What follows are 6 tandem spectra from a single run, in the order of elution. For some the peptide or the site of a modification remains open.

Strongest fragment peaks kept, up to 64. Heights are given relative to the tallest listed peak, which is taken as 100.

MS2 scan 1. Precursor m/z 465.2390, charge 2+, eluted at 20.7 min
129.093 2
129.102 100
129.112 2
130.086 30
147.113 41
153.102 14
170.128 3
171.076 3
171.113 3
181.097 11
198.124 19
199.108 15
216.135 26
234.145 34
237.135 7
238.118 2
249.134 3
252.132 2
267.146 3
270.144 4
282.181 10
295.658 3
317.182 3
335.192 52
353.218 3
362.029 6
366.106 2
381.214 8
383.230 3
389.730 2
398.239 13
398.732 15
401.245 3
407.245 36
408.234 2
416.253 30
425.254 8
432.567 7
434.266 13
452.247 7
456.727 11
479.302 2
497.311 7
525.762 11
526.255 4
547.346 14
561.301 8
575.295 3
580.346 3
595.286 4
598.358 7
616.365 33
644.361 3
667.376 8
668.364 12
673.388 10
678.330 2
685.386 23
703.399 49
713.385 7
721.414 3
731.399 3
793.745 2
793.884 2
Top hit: KSS(ph)LVTSK
ID confidence: strong, 85%
Next best: KS(ph)SLVTSK, very weak, 10%
Peaks accounted for for the leading candidate: 129.102 y_1-H2O | 130.086 y_1-NH3 | 147.113 y_1 | 198.124 b_2-H2O | 199.108 b_2-NH3 | 216.135 b_2 | 234.145 y_2 | 317.182 y_3-H2O | 335.192 y_3 | 366.106 b_3-NH3 | 398.239 b_4-H3PO4 | 416.253 precursor-H3PO4++ | 434.266 y_4 | 456.727 precursor-NH3++ | 497.311 b_5-H3PO4 | 547.346 y_5 | 595.286 b_5 | 598.358 b_6-H3PO4 | 616.365 y_6-H3PO4 | 678.330 b_6-H2O | 685.386 b_7-H3PO4 | 703.399 y_7-H3PO4

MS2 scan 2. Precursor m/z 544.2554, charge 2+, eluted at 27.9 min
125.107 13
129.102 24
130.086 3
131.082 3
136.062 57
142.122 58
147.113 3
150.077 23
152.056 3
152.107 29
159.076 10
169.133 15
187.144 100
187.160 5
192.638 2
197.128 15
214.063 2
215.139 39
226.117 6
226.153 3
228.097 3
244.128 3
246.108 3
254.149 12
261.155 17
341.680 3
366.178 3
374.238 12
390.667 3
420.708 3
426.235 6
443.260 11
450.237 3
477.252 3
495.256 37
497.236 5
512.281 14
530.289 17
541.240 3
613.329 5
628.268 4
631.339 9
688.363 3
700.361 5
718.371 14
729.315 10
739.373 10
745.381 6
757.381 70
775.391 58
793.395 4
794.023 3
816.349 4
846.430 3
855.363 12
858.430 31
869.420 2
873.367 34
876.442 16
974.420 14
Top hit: LTGSTSS(ph)LNK
ID confidence: strong, 95%
Peaks accounted for: 129.102 y_1-H2O | 130.086 y_1-NH3 | 131.082 TG-CO internal | 147.113 y_1 | 159.076 TG internal | 187.144 a_2 | 197.128 b_2-H2O | 215.139 b_2 | 228.097 TGS-H2O internal | 244.128 y_2-NH3 | 246.108 TGS internal | 254.149 b_3-H2O | 261.155 y_2 | 374.238 y_3 | 443.260 y_4-H3PO4 | 530.289 y_5-H3PO4 | 541.240 y_4 | 628.268 y_5 | 631.339 y_6-H3PO4 | 718.371 y_7-H3PO4 | 729.315 y_6 | 775.391 y_8-H3PO4 | 816.349 y_7 | 855.363 y_8-H2O | 873.367 y_8 | 876.442 y_9-H3PO4 | 974.420 y_9

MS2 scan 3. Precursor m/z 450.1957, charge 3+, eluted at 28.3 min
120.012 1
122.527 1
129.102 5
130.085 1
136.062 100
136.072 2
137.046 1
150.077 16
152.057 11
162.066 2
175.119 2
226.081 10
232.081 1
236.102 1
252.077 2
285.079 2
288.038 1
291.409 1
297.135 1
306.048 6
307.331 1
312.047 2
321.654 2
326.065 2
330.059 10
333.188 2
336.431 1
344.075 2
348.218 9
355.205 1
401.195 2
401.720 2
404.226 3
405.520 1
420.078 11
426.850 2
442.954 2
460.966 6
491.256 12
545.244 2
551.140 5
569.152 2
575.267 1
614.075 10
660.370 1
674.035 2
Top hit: ATSSS(ph)SGSLSATGR
ID confidence: very weak, 20%
Next best: ATSS(ph)SSGSLSATGR, very weak, 20%; ATSSSSGS(ph)LSATGR, very weak, 15%; ATSSSS(ph)GSLSATGR, very weak, 15%; other, very weak, 30%
Peaks accounted for for the leading candidate: 175.119 y_1 | 333.188 y_3 | 404.226 y_4 | 491.256 y_5

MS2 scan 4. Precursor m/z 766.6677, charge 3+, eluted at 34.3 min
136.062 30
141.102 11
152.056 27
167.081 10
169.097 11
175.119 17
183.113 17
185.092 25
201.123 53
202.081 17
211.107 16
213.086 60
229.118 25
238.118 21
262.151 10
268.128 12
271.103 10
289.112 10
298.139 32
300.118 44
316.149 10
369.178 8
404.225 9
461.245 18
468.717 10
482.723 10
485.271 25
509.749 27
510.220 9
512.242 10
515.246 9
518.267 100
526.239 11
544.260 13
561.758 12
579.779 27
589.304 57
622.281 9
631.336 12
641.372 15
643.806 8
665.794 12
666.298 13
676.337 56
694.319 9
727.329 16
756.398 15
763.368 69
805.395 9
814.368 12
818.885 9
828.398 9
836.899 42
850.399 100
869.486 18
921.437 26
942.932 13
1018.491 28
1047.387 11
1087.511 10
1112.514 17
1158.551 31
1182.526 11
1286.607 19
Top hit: EVSPDPSTTGAAS(ph)PASSSAGGSAAR
ID confidence: very strong, 99%
Peaks accounted for: 141.102 PA-CO internal | 167.081 SP-H2O internal | 169.097 PA internal | 175.119 y_1 | 185.092 SP internal | 201.123 a_2 | 202.081 GGS internal | 211.107 b_2-H2O | 213.086 PD internal | 229.118 b_2 | 298.139 b_3-H2O | 300.118 SPD internal | 316.149 b_3 | 404.225 y_4 | 461.245 y_5 | 509.749 y_12++ | 510.220 b_5-H2O | 515.246 PSTTGA internal | 518.267 y_6 | 544.260 y_13-H3PO4++ | 579.779 y_14-H3PO4++ | 589.304 y_7 | 643.806 y_16-H3PO4++ | 676.337 y_8 | 763.368 y_9 | 836.899 y_20-H3PO4++ | 850.399 y_10 | 921.437 y_11 | 942.932 y_22-H3PO4++ | 1018.491 y_12 | 1087.511 y_13-H3PO4 | 1158.551 y_14-H3PO4 | 1182.526 b_13-H3PO4 | 1286.607 y_16-H3PO4

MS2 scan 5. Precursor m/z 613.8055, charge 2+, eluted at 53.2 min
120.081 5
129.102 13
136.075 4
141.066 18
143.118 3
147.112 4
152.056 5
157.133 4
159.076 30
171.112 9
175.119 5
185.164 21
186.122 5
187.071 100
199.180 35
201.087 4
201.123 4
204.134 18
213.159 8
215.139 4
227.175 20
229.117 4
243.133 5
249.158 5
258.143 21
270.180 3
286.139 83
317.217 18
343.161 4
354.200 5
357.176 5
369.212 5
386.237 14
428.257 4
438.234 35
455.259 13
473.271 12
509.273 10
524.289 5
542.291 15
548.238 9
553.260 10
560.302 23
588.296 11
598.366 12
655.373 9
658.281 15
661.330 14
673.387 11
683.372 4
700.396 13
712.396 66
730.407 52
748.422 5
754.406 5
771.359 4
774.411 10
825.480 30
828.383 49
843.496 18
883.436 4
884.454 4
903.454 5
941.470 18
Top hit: GEVLGLSSS(ph)LGK
ID confidence: moderate, 75%
Next best: GEVLGLSS(ph)SLGK, very weak, 15%; GEVLGLS(ph)SSLGK, very weak, 10%
Peaks accounted for for the leading candidate: 129.102 y_1-H2O | 143.118 LG-CO internal | 147.112 y_1 | 159.076 a_2 | 171.112 LG internal | 185.164 VL-CO internal | 186.122 y_2-H2O | 187.071 b_2 | 201.123 LS internal | 204.134 y_2 | 213.159 VL internal | 229.117 EV internal | 258.143 a_3 | 270.180 VLG internal | 286.139 b_3 | 317.217 y_3 | 386.237 y_4-H3PO4 | 438.234 b_5-H2O | 473.271 y_5-H3PO4 | 560.302 y_6-H3PO4 | 658.281 y_6 | 673.387 y_7-H3PO4 | 730.407 y_8-H3PO4 | 771.359 y_7 | 828.383 y_8 | 843.496 y_9-H3PO4 | 941.470 y_9

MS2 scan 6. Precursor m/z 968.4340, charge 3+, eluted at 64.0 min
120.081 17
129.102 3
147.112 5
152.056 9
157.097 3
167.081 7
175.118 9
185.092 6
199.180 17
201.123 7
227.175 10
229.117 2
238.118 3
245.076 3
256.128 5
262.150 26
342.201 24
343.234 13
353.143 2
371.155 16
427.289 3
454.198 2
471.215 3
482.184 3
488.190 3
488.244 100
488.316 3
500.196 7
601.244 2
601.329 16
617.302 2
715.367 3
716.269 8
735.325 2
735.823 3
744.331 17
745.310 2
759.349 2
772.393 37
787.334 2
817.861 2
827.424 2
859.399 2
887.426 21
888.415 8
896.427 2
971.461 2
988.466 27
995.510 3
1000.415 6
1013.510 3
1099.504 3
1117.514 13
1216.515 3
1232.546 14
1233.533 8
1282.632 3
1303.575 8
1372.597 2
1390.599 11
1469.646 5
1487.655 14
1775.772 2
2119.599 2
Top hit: LLDLS(ph)DSTSVASFPSADETDGNLPESR
ID confidence: very weak, 25%
Next best: LLDLSDS(ph)TSVASFPSADETDGNLPESR, very weak, 25%; LLDLSDSTS(ph)VASFPSADETDGNLPESR, very weak, 20%; LLDLSDSTSVAS(ph)FPSADETDGNLPESR, very weak, 15%; other, very weak, 15%
Peaks accounted for for the leading candidate: 120.081 imm. F | 157.097 PS-CO internal | 167.081 PS-H2O internal | 175.118 y_1 | 185.092 PS internal | 199.180 a_2 | 201.123 LD-CO internal | 227.175 b_2 | 229.117 LD internal | 238.118 PSA-H2O internal | 245.076 DE internal | 256.128 PSA internal | 262.150 y_2 | 342.201 b_3 | 371.155 PSAD internal | 471.215 y_4-NH3 | 488.244 y_4 | 500.196 PSADE internal | 601.244 PSADET internal | 601.329 y_5 | 715.367 y_6 | 735.325 y_14-H2O++ | 735.823 y_14-NH3++ | 744.331 y_14++ | 772.393 y_7 | 817.861 y_15++ | 887.426 y_8 | 988.466 y_9 | 1013.510 b_10-H3PO4 | 1099.504 y_10-H2O | 1117.514 y_10 | 1232.546 y_11 | 1303.575 y_12 | 1372.597 y_13-H2O | 1390.599 y_13 | 1469.646 y_14-H2O | 1487.655 y_14 | 1775.772 y_17-NH3

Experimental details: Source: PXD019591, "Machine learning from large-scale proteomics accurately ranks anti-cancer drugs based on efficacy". The sample was sourced from Homo sapiens. Sample conditions: material: cancer cell line. The enzyme used for digestion was trypsin. Which instrument and fragmentation? Q Exactive Plus and HCD.